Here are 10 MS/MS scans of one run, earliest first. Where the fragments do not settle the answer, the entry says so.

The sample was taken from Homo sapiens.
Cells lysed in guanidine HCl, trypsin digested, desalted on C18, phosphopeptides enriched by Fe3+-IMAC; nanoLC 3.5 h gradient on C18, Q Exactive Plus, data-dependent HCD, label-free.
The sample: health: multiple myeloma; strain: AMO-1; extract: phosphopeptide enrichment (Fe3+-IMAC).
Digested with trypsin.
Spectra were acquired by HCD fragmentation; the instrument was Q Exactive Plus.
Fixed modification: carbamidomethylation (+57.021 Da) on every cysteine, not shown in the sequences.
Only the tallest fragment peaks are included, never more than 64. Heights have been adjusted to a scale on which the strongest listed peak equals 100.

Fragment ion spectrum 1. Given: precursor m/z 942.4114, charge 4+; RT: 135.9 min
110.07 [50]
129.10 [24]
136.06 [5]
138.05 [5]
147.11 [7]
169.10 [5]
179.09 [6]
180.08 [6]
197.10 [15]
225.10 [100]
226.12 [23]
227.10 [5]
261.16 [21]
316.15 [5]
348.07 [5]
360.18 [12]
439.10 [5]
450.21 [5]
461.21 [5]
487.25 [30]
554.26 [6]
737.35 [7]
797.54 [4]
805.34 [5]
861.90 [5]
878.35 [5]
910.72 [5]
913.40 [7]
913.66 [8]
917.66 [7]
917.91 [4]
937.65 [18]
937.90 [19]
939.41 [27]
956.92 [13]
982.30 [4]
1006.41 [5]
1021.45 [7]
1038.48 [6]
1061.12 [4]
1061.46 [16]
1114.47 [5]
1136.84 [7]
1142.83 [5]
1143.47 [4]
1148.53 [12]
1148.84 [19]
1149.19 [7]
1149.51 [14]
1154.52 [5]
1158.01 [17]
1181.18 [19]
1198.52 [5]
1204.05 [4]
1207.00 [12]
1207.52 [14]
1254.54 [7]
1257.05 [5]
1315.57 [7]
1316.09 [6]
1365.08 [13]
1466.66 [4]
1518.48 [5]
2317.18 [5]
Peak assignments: 225.10 = b2, 110.07 = imm. H, 487.25 = y4, 939.41 = b9, 129.10 = y1-H2O, 226.12 = int(PQ), 261.16 = y2, 1148.84 = y31^3, 1181.18 = y32^3, 937.90 = precursor-NH3^4, 937.65 = precursor-H2O^4, 1158.01 = y21-H3PO4^2, 197.10 = a2, 956.92 = y17-H3PO4^2, 360.18 = b7-H2O^2, 1207.00 = y21^2, 737.35 = b7, 1254.54 = b12, 917.66 = precursor-H3PO4^4, 147.11 = y1, 1315.57 = y24-H3PO4^2, 1021.45 = b10-NH3, 1038.48 = b10, 554.26 = b11-H2O^2, 316.15 = int(LSD), 227.10 = int(PE), 450.21 = b4, 461.21 = b9-H2O^2, 878.35 = y15-NH3^2, 917.91 = precursor-H3PO4^4 M+1, 1204.05 = b23-H2O^2
ID: HSPQSSLSDVSEVSSVEHTQESSVQGSCRS[Phospho]PENK via the M+1 peak
Reliability: low
Close rivals: HSPQSSLSDVSEVSSVEHTQESSVQGS[Phospho]CRSPENK via the M+1 peak [very low]; HSPQSSLSDVSEVSSVEHTQESS[Phospho]VQGSCRSPENK via the M+1 peak [very low]; HSPQSSLSDVSEVSSVEHTQES[Phospho]SVQGSCRSPENK via the M+1 peak [very low]
The peaks do not settle the modification site.
Taxon: Homo sapiens
Measured neutral mass: 3765.616 Da (M+1 peak)

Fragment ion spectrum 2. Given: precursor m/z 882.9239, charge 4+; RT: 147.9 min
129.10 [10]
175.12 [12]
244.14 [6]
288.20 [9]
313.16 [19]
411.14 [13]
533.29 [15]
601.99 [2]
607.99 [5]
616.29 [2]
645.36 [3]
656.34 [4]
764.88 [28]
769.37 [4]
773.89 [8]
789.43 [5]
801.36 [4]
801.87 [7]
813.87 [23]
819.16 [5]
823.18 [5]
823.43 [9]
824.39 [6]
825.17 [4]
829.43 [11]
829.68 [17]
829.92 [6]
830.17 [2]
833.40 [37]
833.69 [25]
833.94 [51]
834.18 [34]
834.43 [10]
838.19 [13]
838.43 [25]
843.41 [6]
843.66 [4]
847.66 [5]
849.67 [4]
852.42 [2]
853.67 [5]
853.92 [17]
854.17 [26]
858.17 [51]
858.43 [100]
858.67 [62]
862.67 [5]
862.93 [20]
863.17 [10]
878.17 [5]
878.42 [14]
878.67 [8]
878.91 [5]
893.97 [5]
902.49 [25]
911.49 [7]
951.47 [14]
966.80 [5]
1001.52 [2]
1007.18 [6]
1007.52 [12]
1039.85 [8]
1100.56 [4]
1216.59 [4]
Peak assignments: 858.43 = precursor-H3PO4^4 M+1, 858.67 = precursor-H3PO4^4 M+2, 858.17 = precursor-H3PO4^4, 764.88 = b14-H3PO4^2, 838.43 = y13^2, 902.49 = y15-H3PO4^2, 813.87 = b14^2, 313.16 = b3-H3PO4, 533.29 = y4, 951.47 = y15^2, 878.42 = precursor-NH3^4, 411.14 = b3, 175.12 = y1, 829.43 = y13-H2O^2, 288.20 = y2, 878.67 = precursor-NH3^4 M+1, 1039.85 = y26^3, 829.92 = y13-NH3^2, 244.14 = b2, 789.43 = y13-H3PO4^2, 878.17 = precursor-H2O^4, 1100.56 = y19-H3PO4^2
ID: SRS[Phospho]PITTNHRPSPDPEQRPLRS[Phospho]PLDNMIR via the M+1 peak
Reliability: fairly high
Modified residues: phosphorylation on S3 and phosphorylation on S22
Calculated mass: 3526.6654 Da
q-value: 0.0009
Taxon: Homo sapiens
Measured neutral mass: 3527.666 Da (M+1 peak)

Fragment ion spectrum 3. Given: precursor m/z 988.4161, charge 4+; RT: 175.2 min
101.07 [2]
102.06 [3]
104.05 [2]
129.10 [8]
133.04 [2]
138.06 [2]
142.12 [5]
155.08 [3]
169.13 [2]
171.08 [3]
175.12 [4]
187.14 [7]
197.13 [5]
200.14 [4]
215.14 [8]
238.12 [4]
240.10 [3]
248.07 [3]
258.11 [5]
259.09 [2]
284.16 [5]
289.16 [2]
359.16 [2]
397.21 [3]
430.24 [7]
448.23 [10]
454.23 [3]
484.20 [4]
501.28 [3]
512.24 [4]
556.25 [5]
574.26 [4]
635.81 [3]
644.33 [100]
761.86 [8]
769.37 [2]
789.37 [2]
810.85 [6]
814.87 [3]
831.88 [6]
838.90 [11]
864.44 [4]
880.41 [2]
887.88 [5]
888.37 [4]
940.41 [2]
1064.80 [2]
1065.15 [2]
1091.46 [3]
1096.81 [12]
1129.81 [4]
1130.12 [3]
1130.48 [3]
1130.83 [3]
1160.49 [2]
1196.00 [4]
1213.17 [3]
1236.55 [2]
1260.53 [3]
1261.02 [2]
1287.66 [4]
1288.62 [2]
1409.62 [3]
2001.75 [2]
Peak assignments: 644.33 = y10^2, 448.23 = y3, 215.14 = b2, 187.14 = a2, 831.88 = y13^2, 284.16 = b3-H2O, 197.13 = b2-H2O, 175.12 = y1, 512.24 = int(PGLED), 1196.00 = y20-H3PO4^2, 155.08 = int(PG), 248.07 = int(SC), 635.81 = y10-NH3^2, 102.06 = imm. E, 397.21 = int(PGLE), 1260.53 = y21-H3PO4^2, 104.05 = imm. M, 1160.49 = b21-H3PO4^2, 133.04 = imm. C(cam), 101.07 = imm. Q
ID: LTSCTPGLEDEKEAS[Phospho]ENETDMEDPREIQTDSWR via the M+2 peak
Reliability: medium
Close rivals: LTSCTPGLEDEKEASENET[Phospho]DMEDPREIQTDSWR via the M+2 peak [very low]
The peaks do not settle the modification site.
Taxon: Homo sapiens
Measured neutral mass: 3949.635 Da (M+2 peak)

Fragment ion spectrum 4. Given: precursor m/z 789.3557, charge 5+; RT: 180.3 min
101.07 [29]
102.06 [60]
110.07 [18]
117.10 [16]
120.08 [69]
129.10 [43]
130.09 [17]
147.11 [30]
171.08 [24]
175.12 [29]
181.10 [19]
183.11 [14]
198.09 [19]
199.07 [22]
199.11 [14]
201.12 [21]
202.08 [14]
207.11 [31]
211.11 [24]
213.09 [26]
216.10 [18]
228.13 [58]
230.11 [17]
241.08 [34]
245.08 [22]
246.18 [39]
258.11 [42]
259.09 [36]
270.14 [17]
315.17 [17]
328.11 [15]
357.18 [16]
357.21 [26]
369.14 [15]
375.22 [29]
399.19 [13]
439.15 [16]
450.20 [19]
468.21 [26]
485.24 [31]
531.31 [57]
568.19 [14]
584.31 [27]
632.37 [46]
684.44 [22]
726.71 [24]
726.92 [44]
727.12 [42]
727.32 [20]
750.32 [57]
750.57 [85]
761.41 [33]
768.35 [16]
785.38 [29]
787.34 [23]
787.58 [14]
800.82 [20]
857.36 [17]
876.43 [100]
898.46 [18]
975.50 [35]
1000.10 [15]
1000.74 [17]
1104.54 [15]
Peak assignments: 876.43 = y8, 102.06 = imm. E, 228.13 = b2, 531.31 = y5, 632.37 = y6, 129.10 = y1-H2O, 258.11 = int(GEA), 246.18 = y2, 975.50 = y9, 761.41 = y7, 485.24 = b5, 147.11 = y1, 785.38 = b8, 375.22 = y3, 101.07 = imm. Q, 584.31 = b6, 357.21 = y3-H2O, 468.21 = b5-NH3, 211.11 = b2-NH3, 898.46 = b9, 130.09 = y1-NH3, 315.17 = int(SNI), 357.18 = int(VQE), 768.35 = b8-NH3, 1104.54 = y10
ID: VQGEAVSNIQENTQT[Phospho]PTVQEESEEEEVDETGVEVK via the M+2 peak
Reliability: low
Close rivals: VQGEAVSNIQENTQTPTVQEES[Phospho]EEEEVDETGVEVK via the M+2 peak [very low]; VQGEAVSNIQENT[Phospho]QTPTVQEESEEEEVDETGVEVK via the M+2 peak [very low]; VQGEAVSNIQENTQTPT[Phospho]VQEESEEEEVDETGVEVK via the M+2 peak [very low]
The peaks do not settle the modification site.
Taxon: Homo sapiens
Measured neutral mass: 3941.742 Da (M+2 peak)

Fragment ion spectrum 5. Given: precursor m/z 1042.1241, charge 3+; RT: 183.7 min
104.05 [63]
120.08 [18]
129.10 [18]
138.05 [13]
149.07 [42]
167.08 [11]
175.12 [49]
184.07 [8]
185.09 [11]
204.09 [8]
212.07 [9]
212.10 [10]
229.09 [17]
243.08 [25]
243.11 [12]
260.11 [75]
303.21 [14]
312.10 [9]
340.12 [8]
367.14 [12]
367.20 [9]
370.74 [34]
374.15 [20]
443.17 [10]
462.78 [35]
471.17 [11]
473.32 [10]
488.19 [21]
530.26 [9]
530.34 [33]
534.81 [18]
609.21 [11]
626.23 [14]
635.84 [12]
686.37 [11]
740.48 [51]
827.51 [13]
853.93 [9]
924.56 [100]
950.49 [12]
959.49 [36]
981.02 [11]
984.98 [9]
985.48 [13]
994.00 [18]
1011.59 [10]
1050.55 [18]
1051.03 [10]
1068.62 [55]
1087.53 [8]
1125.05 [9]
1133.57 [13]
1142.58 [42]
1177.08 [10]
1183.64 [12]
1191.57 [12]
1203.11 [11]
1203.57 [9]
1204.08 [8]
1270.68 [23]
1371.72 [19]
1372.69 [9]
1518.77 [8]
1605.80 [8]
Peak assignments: 924.56 = y9, 260.11 = b2, 104.05 = imm. M, 1068.62 = y11, 740.48 = y7, 175.12 = y1, 1142.58 = y23-H3PO4^2, 959.49 = y19^2, 462.78 = y9^2, 370.74 = y7^2, 530.34 = y5, 243.08 = b2-NH3, 1270.68 = y13, 488.19 = b4, 374.15 = b3, 1371.72 = y14, 994.00 = y20-H3PO4^2, 534.81 = y11^2, 120.08 = imm. F, 1050.55 = y21-H3PO4^2, 229.09 = int(NN), 303.21 = y2, 827.51 = y8, 1183.64 = y12, 1191.57 = y23^2, 243.11 = int(QN), 635.84 = y13^2, 950.49 = y19-H2O^2, 686.37 = y14^2, 185.09 = int(PS), 167.08 = int(PS-H2O), 471.17 = b4-NH3, 473.32 = y4, 212.10 = int(PN), 1011.59 = y10, 853.93 = y17^2
ID: MQNNSS[Phospho]PSIS[Phospho]PNTSFTSDGSPSPLGGIKR via the M+1 peak
Reliability: fairly high
Close rivals: MQNNS[Phospho]SPSIS[Phospho]PNTSFTSDGSPSPLGGIKR via the M+1 peak [very low]
The peaks do not settle the modification site.
Modified residues: phosphorylation on S6 and phosphorylation on S10
Calculated mass: 3122.3417 Da
Taxon: Homo sapiens
Measured neutral mass: 3123.350 Da (M+1 peak)

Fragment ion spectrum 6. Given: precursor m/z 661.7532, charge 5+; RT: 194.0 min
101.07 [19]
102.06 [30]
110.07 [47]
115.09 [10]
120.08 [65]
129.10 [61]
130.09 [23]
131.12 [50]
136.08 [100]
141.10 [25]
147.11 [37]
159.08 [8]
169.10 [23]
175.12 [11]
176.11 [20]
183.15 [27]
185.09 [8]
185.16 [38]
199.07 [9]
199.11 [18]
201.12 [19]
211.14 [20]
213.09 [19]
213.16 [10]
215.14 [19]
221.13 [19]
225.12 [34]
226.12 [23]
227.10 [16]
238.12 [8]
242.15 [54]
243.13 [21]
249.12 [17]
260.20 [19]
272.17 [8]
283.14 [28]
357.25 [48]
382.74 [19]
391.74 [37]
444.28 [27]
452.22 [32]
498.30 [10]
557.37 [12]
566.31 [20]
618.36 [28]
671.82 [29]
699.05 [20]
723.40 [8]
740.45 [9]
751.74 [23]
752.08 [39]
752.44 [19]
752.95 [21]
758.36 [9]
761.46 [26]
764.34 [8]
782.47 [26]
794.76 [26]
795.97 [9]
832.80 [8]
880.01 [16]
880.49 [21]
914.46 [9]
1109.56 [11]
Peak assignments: 136.08 = imm. Y, 120.08 = imm. F, 129.10 = y1-H2O, 242.15 = b2, 357.25 = y3, 110.07 = imm. H, 147.11 = y1, 391.74 = y7^2, 225.12 = b2-NH3, 102.06 = imm. E, 444.28 = y4, 183.15 = int(PL-CO), 782.47 = y7, 761.46 = y13^2, 141.10 = int(AP-CO), 226.12 = int(PQ), 130.09 = y1-NH3, 169.10 = int(AP), 752.95 = y13-NH3^2, 880.49 = y15^2, 211.14 = int(PL), 201.12 = int(SL), 101.07 = imm. Q, 260.20 = y2, 382.74 = y7-H2O^2, 221.13 = int(FT-CO), 249.12 = int(FT), 880.01 = y16-H3PO4^2, 557.37 = y5, 795.97 = y14-H3PO4^2, 740.45 = int(PLRPLY), 185.09 = int(SP)
ID: IQFTSLYHKEEAPAS[Phospho]PLRPLYPQISPLK via the M+1 peak
Reliability: fairly high
Modified residues: phosphorylation on S15
Calculated mass: 3302.7105 Da
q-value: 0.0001
Taxon: Homo sapiens
Measured neutral mass: 3303.730 Da (M+1 peak)

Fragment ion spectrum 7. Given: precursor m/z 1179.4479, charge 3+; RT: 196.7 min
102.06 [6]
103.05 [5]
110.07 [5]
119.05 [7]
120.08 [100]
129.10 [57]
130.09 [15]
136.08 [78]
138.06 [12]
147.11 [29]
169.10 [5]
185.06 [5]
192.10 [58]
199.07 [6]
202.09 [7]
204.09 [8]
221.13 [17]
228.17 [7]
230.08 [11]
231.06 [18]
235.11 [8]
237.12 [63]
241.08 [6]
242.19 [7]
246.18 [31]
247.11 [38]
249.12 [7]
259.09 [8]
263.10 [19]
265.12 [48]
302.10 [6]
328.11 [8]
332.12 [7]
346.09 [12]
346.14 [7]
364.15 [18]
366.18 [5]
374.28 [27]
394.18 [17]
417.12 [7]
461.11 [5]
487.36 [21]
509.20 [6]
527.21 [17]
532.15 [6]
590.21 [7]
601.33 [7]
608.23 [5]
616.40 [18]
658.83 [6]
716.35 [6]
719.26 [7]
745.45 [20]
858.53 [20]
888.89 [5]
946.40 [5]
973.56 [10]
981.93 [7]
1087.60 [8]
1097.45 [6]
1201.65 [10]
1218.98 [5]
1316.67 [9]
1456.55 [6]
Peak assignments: 120.08 = imm. F, 136.08 = imm. Y, 237.12 = a2, 129.10 = y1-H2O, 265.12 = b2, 247.11 = b2-H2O, 246.18 = y2, 147.11 = y1, 374.28 = y3, 487.36 = y4, 858.53 = y7, 745.45 = y6, 263.10 = int(FD), 616.40 = y5, 364.15 = int(TFD), 231.06 = int(DD), 394.18 = b3-H2O, 221.13 = int(TF-CO), 527.21 = b4, 130.09 = y1-NH3, 346.09 = int(DDD), 973.56 = y8, 1201.65 = y10, 1316.67 = y11, 259.09 = int(EE), 235.11 = int(FD-CO), 1087.60 = y9, 981.93 = y17^2, 417.12 = int(DDDA), 249.12 = int(TF), 601.33 = y10^2, 228.17 = y2-H2O, 346.14 = int(TFD-H2O), 242.19 = int(LK), 102.06 = imm. E, 302.10 = int(DDA), 716.35 = y12^2, 509.20 = b4-H2O, 241.08 = int(EE-H2O), 658.83 = y11^2, 946.40 = y16^2, 1218.98 = y21^2, 461.11 = int(DDDD), 888.89 = y15^2
ID: YTFDFS[Phospho]EEEDDDADDDDDDNNDLEELKVK via the M+1 peak
Reliability: high
Modified residues: phosphorylation on S6
Calculated mass: 3534.3155 Da
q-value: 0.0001
Taxon: Homo sapiens
Measured neutral mass: 3535.322 Da (M+1 peak)

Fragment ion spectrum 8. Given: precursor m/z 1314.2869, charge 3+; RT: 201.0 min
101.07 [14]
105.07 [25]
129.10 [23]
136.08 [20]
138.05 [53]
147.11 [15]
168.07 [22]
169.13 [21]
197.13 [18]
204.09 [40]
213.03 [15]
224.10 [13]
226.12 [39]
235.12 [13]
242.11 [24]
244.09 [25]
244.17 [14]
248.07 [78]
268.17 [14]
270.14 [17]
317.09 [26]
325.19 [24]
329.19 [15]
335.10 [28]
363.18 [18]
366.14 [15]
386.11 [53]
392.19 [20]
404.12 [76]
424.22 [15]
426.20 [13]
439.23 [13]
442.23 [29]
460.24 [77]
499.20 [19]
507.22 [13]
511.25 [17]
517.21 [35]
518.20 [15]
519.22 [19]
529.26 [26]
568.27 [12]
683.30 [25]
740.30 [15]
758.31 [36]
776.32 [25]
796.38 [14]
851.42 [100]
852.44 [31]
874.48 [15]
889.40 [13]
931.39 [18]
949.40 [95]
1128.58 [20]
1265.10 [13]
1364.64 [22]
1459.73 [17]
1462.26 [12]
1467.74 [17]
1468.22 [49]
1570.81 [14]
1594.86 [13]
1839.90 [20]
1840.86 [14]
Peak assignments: 851.42 = y8-H3PO4, 949.40 = y8, 248.07 = b2, 460.24 = y4, 404.12 = b4-H2O, 226.12 = int(PQ), 517.21 = b5-H2O, 442.23 = y4-H2O, 335.10 = b3, 529.26 = y5-H3PO4, 317.09 = b3-H2O, 683.30 = int(PQVNED), 776.32 = b8-H2O, 244.09 = int(NE), 325.19 = int(PQV), 129.10 = y1-H2O, 1364.64 = y13-H3PO4, 363.18 = int(PHQ), 931.39 = y8-H2O, 1467.74 = y27-H3PO4^2, 147.11 = y1, 101.07 = imm. Q, 439.23 = int(PQVN), 889.40 = b9-H2O, 235.12 = int(PH), 568.27 = int(PQVNE)
ID: SCSSISTALPQVNEDLVSLPHQLPEASEPPQS[Phospho]PSEK via the M+2 peak
Reliability: low
Close rivals: SCSSISTALPQVN[Deamidated]EDLVSLPHQLPEASEPPQS[Phospho]PSEK via the M+1 peak [very low]; SCSSISTALPQVNEDLVSLPHQ[Deamidated]LPEASEPPQS[Phospho]PSEK via the M+1 peak [very low]; SCSSISTALPQ[Deamidated]VNEDLVSLPHQLPEASEPPQS[Phospho]PSEK via the M+1 peak [very low]
The 1 Da shift has two readings: isotope or deamidation.
Taxon: Homo sapiens
Measured neutral mass: 3939.839 Da (M+2 peak)

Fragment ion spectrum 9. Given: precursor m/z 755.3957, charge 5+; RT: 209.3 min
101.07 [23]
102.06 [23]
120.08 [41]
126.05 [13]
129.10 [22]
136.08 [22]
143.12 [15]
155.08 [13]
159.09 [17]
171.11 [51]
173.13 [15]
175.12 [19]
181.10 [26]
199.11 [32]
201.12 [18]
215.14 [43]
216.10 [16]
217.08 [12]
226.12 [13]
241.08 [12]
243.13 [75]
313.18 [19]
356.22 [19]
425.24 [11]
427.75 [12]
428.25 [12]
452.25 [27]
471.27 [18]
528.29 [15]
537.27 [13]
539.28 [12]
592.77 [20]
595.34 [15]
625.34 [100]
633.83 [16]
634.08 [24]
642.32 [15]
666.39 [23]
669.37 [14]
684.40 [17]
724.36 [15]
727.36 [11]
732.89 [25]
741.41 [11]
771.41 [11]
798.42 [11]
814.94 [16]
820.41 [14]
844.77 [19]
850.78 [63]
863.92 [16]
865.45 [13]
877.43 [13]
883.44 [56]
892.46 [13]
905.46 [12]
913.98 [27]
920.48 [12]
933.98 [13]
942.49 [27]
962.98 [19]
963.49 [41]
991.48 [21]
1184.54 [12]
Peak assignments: 625.34 = y6, 243.13 = b2, 883.44 = y25^3, 171.11 = int(LG), 215.14 = a2, 199.11 = int(PT), 942.49 = y18-H3PO4^2, 913.98 = y17-H3PO4^2, 452.25 = int(PPSGL), 181.10 = int(PT-H2O), 666.39 = b7-H2O, 101.07 = imm. Q, 102.06 = imm. E, 991.48 = y18^2, 592.77 = y11^2, 175.12 = y1, 356.22 = b3, 313.18 = y6^2, 962.98 = y17^2, 201.12 = int(SL), 471.27 = y4, 684.40 = b7, 159.09 = imm. W, 216.10 = int(SQ), 863.92 = y15^2, 814.94 = y15-H3PO4^2, 642.32 = y17^3, 173.13 = int(SL-CO), 143.12 = int(LG-CO), 528.29 = y5, 820.41 = y14^2, 892.46 = y9-H3PO4, 155.08 = int(GP), 865.45 = y16-H3PO4^2, 537.27 = int(PTPPSG), 226.12 = int(PQ), 539.28 = int(PPSGLS), 1184.54 = y11, 727.36 = y13^2, 771.41 = y14-H3PO4^2, 741.41 = int(PTSWLR)
ID: LELASLGLGAPTPPSGLSQGPTSWLRPPPTS[Phospho]PGPQAR via the M+2 peak
Reliability: medium
Close rivals: LELASLGLGAPTPPSGLSQGPTSWLRPPPT[Phospho]SPGPQAR via the M+2 peak [very low]
The peaks do not settle the modification site.
Taxon: Homo sapiens
Measured neutral mass: 3771.942 Da (M+2 peak)

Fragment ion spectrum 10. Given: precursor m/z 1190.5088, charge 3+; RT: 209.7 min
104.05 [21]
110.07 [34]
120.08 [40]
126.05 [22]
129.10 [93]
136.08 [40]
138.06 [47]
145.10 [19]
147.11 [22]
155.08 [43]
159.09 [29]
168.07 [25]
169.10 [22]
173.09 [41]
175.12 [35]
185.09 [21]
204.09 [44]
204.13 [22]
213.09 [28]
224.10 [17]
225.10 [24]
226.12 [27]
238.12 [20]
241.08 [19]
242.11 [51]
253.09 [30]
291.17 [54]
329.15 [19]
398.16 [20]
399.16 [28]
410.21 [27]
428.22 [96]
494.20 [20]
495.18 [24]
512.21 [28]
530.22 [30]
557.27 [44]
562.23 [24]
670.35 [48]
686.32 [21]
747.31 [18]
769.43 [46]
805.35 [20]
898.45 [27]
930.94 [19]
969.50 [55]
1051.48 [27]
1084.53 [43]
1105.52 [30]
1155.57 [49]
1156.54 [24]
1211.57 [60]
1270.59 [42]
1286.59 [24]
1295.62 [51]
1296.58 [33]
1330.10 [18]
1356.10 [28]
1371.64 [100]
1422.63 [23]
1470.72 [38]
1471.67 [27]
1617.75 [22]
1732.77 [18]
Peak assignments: 1371.64 = y13, 428.22 = y4, 129.10 = y1-H2O, 1211.57 = y21^2, 969.50 = y9, 291.17 = y3, 242.11 = b3-H3PO4, 1295.62 = y23^2, 1155.57 = y11, 670.35 = y6, 769.43 = y7, 557.27 = y5, 1084.53 = y10, 155.08 = b2-H2O, 1270.59 = y12, 173.09 = b2, 120.08 = imm. F, 136.08 = imm. Y, 1470.72 = y14, 110.07 = imm. H, 1105.52 = y19^2, 530.22 = b6-H3PO4, 159.09 = imm. W, 399.16 = int(PDW), 213.09 = int(PD), 898.45 = y8, 410.21 = y4-H2O, 1286.59 = y23-H2O^2, 225.10 = int(HS), 562.23 = int(PDWY), 1422.63 = y25^2, 204.13 = y2, 147.11 = y1, 1617.75 = y15, 169.10 = int(PA), 185.09 = int(PS), 686.32 = y13^2, 805.35 = int(PDWYKD), 329.15 = b4-H3PO4, 145.10 = a2, 930.94 = y17^2, 1330.10 = y24-H3PO4^2, 1732.77 = y16
ID: ATS[Phospho]SSNPSS[Phospho]PAPDWYKDFVTDADAEVLEHSGK via the M+1 peak
Reliability: very low
Close rivals: ATSSS[Phospho]NPSS[Phospho]PAPDWYKDFVTDADAEVLEHSGK via the M+1 peak [very low]; ATSSSNPS[Phospho]S[Phospho]PAPDWYKDFVTDADAEVLEHSGK via the M+1 peak [very low]; ATSS[Phospho]SNPSS[Phospho]PAPDWYKDFVTDADAEVLEHSGK via the M+1 peak [very low]
The peaks do not settle the modification site.
Taxon: Homo sapiens
Measured neutral mass: 3568.505 Da (M+1 peak)